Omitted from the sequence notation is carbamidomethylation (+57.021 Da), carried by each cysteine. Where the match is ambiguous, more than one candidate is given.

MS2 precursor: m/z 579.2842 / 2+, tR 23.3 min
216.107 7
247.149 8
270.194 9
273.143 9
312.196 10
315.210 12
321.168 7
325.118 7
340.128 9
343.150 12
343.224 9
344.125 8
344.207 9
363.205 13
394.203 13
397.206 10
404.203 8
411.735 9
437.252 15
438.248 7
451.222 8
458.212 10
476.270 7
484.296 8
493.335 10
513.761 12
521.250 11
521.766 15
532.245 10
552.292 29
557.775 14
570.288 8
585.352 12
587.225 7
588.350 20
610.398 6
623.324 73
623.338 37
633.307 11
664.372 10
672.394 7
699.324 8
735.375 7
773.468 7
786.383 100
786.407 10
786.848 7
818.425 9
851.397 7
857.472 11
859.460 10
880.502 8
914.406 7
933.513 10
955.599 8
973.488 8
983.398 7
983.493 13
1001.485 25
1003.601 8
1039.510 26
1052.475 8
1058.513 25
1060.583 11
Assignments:
437.252: y3 +VYR
623.324: y5 +AD
786.383: y6 +Y
1001.485: y9 +SGA
570.288: p-H2O(2+)
Rank 1: VGSGAYADVYR - highly likely, 90%
Bonds covered: 4 of 10
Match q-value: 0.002
Protein match: Cyclin-dependent kinase F-1 (CDKF-1, O80345)
Neutral mass: 1156.554 Da
Residues whose order the peaks leave open: V1-G2, S3-A5, A7-D8, V9-R11

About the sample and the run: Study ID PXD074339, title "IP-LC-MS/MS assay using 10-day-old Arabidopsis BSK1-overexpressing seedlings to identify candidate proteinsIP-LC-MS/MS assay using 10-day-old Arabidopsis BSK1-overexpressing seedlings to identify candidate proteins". Sample origin: Arabidopsis thaliana. Proteolysis: trypsin. The peptide ions were fragmented by CID; the mass spectrometer was timsTOF Pro.